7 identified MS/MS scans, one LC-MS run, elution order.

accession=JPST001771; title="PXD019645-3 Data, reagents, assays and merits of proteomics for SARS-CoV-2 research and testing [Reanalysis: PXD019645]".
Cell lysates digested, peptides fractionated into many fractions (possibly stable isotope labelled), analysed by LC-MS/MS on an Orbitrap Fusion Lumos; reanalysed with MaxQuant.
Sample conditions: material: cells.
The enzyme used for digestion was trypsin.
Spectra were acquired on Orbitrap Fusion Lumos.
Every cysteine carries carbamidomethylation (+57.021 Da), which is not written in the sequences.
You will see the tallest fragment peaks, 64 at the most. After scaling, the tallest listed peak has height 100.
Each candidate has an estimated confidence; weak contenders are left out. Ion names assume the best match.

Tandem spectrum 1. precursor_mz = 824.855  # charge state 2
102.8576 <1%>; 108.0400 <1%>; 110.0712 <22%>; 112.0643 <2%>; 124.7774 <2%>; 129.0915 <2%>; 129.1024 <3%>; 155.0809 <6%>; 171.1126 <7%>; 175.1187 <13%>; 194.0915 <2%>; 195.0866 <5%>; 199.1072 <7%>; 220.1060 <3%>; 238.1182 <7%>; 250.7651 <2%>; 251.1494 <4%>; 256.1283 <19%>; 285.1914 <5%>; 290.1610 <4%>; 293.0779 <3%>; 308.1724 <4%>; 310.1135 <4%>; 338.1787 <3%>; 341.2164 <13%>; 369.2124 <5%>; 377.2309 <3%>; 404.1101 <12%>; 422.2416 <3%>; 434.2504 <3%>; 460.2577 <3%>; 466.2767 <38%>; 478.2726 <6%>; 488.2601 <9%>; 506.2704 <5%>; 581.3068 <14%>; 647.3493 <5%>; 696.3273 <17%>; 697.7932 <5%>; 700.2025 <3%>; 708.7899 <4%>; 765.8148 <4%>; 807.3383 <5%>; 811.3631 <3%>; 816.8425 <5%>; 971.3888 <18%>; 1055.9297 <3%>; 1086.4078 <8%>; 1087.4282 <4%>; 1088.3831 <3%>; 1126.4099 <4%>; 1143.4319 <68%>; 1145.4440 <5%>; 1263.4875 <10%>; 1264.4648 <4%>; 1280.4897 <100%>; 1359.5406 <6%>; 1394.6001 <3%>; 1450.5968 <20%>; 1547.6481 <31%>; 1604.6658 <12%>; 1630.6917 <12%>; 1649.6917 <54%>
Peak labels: 175.1187 y1 +R | 338.1787 y2 +Y | 466.2767 y3 +K | 581.3068 y4 +D | 696.3273 y5 +D | 811.3631 y6 +D | 971.3888 y7 +C | 1086.4078 y8 +D | 1143.4319 y9 +G | 1280.4897 y10 +H | 1450.5968 y12 +GL | 1547.6481 y13 +P | 199.1072 b2 +TP | 256.1283 b3 +G | 369.2124 b4 +L | 506.2704 b5 +H | 1126.4099 y9-NH3 | 765.8148 y13-NH3(2+) | 238.1182 b3-H2O | 488.2601 b5-H2O | 171.1126 a2 | 341.2164 a4 | 478.2726 a5 | 155.0809 int. PG | 195.0866 int. HG | 251.1494 int. LH | 308.1724 int. GLH | 310.1135 int. HGD | 110.0712 immonium H
Matches: {"TPGLHGDCDDDKYR": "99%"}
Modifications: only the fixed ones
Calculated mass: 1647.6947 Da
Precursor neutral mass: 1647.695 Da
Order taken from the database: none

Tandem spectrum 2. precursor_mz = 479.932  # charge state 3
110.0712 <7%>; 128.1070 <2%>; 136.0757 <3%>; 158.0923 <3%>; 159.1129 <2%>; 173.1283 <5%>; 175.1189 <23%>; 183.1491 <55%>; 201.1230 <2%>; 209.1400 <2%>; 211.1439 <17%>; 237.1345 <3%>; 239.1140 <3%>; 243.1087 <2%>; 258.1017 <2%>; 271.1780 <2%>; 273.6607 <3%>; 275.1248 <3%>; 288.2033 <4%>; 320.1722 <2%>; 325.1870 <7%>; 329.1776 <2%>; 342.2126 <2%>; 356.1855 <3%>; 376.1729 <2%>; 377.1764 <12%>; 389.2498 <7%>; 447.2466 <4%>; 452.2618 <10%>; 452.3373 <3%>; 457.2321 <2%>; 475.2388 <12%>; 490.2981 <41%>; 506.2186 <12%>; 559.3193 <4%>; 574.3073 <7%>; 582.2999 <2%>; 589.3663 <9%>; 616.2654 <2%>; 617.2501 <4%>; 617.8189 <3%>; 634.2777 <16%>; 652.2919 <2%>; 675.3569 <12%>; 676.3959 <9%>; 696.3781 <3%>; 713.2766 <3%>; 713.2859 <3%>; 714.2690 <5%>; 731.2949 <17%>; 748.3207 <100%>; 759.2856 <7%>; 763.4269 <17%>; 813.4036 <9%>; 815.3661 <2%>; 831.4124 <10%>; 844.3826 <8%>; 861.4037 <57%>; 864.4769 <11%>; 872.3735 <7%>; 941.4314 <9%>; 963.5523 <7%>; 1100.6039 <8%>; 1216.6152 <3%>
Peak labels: 175.1189 y1 +R | 288.2033 y2 +L | 389.2498 y3 +T | 490.2981 y4 +T | 589.3663 y5 +V | 676.3959 y6 +S | 763.4269 y7 +S | 864.4769 y8 +T | 963.5523 y9 +V | 1100.6039 y10 +H | 201.1230 b2 +VT | 475.2388 b4 +HH | 574.3073 b5 +V | 675.3569 b6 +T | 158.0923 y1-NH3 | 271.1780 y2-NH3 | 320.1722 b3-H2O | 457.2321 b4-H2O | 329.1776 b6-H2O(2+) | 831.4124 b8-H2O | 173.1283 a2 | 447.2466 a4 | 376.1729 int. THH | 110.0712 immonium H
Matches: {"VTHHVTSSVTTLR": "99%"}
Modifications: none
Calculated mass: 1436.7736 Da
Precursor neutral mass: 1436.774 Da
Order taken from the database: V1-T2

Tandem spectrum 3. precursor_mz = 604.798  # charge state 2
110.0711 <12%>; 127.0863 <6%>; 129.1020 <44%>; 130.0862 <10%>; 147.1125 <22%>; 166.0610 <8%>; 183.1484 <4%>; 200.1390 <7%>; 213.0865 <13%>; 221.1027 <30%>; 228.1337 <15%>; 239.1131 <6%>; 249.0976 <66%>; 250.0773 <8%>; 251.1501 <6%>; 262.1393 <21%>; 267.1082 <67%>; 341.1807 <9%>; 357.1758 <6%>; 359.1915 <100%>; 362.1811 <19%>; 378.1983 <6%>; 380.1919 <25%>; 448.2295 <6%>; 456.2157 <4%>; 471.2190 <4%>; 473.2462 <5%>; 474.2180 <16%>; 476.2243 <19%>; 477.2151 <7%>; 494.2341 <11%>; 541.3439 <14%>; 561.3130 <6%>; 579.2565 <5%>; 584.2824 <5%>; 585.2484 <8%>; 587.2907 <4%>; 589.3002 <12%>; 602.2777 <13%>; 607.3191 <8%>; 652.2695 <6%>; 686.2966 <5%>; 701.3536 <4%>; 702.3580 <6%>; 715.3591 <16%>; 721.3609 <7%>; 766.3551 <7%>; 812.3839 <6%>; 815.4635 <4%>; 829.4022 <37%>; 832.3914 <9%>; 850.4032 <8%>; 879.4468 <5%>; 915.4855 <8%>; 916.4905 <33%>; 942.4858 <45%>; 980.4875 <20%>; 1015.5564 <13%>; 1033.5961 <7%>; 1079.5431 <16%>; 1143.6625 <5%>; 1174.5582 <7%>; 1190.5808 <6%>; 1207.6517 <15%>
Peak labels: 147.1125 y1 +K | 262.1393 y2 +D | 359.1915 y3 +P | 474.2180 y4 +D | 602.2777 y5 +Q | 715.3591 y6 +I | 829.4022 y7 +N | 942.4858 y8 +L | 1079.5431 y9 +H | 267.1082 b2 +EH | 380.1919 b3 +L | 494.2341 b4 +N | 607.3191 b5 +I | 850.4032 b7 +QD | 129.1020 y1-H2O | 130.0862 y1-NH3 | 341.1807 y3-H2O | 585.2484 y5-NH3 | 812.3839 y7-NH3 | 249.0976 b2-H2O | 362.1811 b3-H2O | 476.2243 b4-H2O | 832.3914 b7-H2O | 239.1131 a2 | 200.1390 int. LN-CO | 213.0865 int. DP | 228.1337 int. LN | 251.1501 int. HL | 357.1758 int. IQD | 471.2190 int. NIQD | 110.0711 immonium H
Matches: {"EHLNIQDPDK": "99%"}
Modifications: none
Calculated mass: 1207.5833 Da
Precursor neutral mass: 1207.581 Da
Order taken from the database: none

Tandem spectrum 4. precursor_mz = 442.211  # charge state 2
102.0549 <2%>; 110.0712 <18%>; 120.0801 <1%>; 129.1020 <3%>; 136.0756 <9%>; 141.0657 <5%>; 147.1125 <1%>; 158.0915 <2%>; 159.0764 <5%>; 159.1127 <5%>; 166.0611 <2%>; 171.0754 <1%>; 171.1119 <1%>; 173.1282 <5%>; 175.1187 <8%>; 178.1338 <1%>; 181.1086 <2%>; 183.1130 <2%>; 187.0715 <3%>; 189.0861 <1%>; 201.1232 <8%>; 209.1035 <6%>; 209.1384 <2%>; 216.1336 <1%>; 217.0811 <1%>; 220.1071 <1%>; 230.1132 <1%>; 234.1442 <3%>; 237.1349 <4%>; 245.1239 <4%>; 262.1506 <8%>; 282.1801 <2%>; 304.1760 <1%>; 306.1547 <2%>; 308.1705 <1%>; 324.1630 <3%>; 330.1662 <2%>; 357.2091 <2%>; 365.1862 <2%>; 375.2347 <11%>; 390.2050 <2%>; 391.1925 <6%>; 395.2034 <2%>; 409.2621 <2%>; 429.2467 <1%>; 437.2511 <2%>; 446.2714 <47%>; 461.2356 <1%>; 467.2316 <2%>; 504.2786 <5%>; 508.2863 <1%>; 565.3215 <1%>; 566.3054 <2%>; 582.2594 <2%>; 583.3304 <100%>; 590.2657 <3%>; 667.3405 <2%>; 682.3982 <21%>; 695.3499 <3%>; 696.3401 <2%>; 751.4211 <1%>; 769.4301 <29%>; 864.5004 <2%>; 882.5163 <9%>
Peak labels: 175.1187 y1 +R | 262.1506 y2 +S | 391.1925 y3 +E | 504.2786 y4 +L | 667.3405 y5 +Y | 217.0811 b2 +ES | 158.0915 y1-NH3 | 245.1239 y2-NH3 | 102.0549 a1 | 189.0861 a2 | 136.0756 immonium Y
Matches: {"ESYLESR": "90%"}
Modifications: none
Calculated mass: 882.4083 Da
Precursor neutral mass: 882.407 Da
Order taken from the database: E1-S2

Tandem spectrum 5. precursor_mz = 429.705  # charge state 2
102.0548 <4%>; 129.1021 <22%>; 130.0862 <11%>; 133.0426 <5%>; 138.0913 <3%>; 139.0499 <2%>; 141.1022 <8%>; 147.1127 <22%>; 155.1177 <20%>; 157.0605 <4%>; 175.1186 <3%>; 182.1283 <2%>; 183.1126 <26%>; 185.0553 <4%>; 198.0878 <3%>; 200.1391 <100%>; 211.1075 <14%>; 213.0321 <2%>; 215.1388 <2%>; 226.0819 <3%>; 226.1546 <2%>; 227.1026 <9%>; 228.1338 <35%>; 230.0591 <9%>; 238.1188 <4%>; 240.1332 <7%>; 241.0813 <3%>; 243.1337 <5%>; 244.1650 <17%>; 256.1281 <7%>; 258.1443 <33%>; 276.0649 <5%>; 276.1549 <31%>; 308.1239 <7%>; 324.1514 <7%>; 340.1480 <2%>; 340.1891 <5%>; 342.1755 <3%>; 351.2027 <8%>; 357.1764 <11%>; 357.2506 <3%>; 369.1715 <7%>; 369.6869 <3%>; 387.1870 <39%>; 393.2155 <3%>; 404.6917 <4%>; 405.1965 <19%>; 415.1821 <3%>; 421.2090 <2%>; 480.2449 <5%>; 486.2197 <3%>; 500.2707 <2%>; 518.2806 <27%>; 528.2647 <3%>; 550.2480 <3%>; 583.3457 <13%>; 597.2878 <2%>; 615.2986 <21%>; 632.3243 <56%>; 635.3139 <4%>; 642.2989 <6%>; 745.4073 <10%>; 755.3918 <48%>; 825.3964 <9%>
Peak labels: 147.1127 y1 +K | 244.1650 y2 +P | 357.2506 y3 +L | 583.3457 y5 +PE | 276.0649 b2 +CD | 129.1021 y1-H2O | 130.0862 y1-NH3 | 226.1546 y2-H2O | 133.0426 a1 | 102.0548 immonium E
Matches: {"CDPELPK": "90%"}
Modifications: only the fixed ones
Calculated mass: 857.3953 Da
Precursor neutral mass: 857.395 Da
Order taken from the database: C1-D2, P3-E4

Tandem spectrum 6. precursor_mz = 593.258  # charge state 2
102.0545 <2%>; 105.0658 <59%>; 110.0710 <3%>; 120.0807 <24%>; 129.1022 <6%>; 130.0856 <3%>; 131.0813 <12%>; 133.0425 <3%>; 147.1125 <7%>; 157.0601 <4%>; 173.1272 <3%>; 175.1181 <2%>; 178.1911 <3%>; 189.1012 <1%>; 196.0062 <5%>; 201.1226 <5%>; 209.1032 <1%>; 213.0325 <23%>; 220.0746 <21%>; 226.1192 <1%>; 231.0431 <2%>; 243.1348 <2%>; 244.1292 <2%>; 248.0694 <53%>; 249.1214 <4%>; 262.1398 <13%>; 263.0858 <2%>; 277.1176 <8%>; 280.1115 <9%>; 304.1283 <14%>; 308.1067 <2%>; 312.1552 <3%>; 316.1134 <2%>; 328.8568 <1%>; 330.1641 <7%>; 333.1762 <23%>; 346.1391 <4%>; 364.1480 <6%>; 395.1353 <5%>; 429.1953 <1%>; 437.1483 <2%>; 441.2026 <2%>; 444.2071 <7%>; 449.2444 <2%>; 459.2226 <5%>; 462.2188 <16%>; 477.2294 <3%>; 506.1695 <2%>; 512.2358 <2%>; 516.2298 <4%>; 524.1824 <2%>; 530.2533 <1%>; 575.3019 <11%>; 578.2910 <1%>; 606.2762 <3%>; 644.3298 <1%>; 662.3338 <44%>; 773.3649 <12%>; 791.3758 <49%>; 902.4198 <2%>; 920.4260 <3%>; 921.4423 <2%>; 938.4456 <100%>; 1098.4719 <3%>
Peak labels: 147.1125 y1 +K | 262.1398 y2 +D | 333.1762 y3 +A | 462.2188 y4 +E | 575.3019 y5 +L | 662.3338 y6 +S | 791.3758 y7 +E | 938.4456 y8 +F | 1098.4719 y9 +C | 248.0694 b2 +SC | 395.1353 b3 +F | 524.1824 b4 +E | 129.1022 y1-H2O | 130.0856 y1-NH3 | 244.1292 y2-H2O | 444.2071 y4-H2O | 644.3298 y6-H2O | 773.3649 y7-H2O | 920.4260 y8-H2O | 506.1695 b4-H2O | 220.0746 a2 | 173.1272 int. SL-CO | 201.1226 int. SL | 243.1348 int. LE | 249.1214 int. FE-CO | 277.1176 int. FE | 280.1115 int. CF-CO | 308.1067 int. CF | 312.1552 int. ESL-H2O | 316.1134 int. EAD | 330.1641 int. ESL | 346.1391 int. FES-H2O | 364.1480 int. FES | 429.1953 int. LEAD | 437.1483 int. CFE | 102.0545 immonium E | 120.0807 immonium F | 133.0425 immonium C(cam)
Matches: {"SCFESLEADK": "99%"}
Modifications: only the fixed ones
Calculated mass: 1184.5020 Da
Precursor neutral mass: 1184.501 Da
Order taken from the database: none

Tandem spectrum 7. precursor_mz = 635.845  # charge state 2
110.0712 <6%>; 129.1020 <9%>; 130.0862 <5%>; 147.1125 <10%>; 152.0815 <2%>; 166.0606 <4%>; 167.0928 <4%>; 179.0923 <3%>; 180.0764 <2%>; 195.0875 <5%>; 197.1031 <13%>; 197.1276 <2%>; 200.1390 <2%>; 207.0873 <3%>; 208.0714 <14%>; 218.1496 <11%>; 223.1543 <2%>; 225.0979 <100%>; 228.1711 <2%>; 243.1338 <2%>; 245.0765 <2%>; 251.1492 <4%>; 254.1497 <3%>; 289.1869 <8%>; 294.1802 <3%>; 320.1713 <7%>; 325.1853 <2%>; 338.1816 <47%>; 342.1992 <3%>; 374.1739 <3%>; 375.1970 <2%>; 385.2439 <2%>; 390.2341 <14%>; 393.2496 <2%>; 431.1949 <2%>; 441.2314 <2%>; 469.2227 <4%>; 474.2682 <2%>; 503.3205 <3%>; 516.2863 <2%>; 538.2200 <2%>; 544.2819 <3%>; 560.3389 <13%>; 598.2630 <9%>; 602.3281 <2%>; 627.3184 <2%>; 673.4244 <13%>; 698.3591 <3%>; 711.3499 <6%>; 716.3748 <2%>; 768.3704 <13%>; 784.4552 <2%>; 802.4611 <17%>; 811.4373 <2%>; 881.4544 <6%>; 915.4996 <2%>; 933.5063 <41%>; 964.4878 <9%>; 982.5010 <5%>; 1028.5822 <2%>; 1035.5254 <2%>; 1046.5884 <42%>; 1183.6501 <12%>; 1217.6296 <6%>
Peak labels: 147.1125 y1 +K | 218.1496 y2 +A | 289.1869 y3 +A | 390.2341 y4 +T | 503.3205 y5 +L | 560.3389 y6 +G | 673.4244 y7 +L | 802.4611 y8 +E | 933.5063 y9 +M | 1046.5884 y10 +L | 1183.6501 y11 +H | 225.0979 b2 +SH | 338.1816 b3 +L | 469.2227 b4 +M | 598.2630 b5 +E | 711.3499 b6 +L | 768.3704 b7 +G | 881.4544 b8 +L | 441.2314 b8(2+) | 982.5010 b9 +T | 129.1020 y1-H2O | 130.0862 y1-NH3 | 200.1390 y2-H2O | 784.4552 y8-H2O | 915.4996 y9-H2O | 1028.5822 y10-H2O | 207.0873 b2-H2O | 320.1713 b3-H2O | 964.4878 b9-H2O | 1035.5254 b10-H2O | 197.1031 a2 | 223.1543 int. HL-CO | 243.1338 int. EL | 251.1492 int. HL | 374.1739 int. LME | 385.2439 int. LGLT | 431.1949 int. MELG | 110.0712 immonium H
Matches: {"SHLMELGLTAAK": "99%"}
Modifications: none
Calculated mass: 1269.6751 Da
Precursor neutral mass: 1269.675 Da
Order taken from the database: none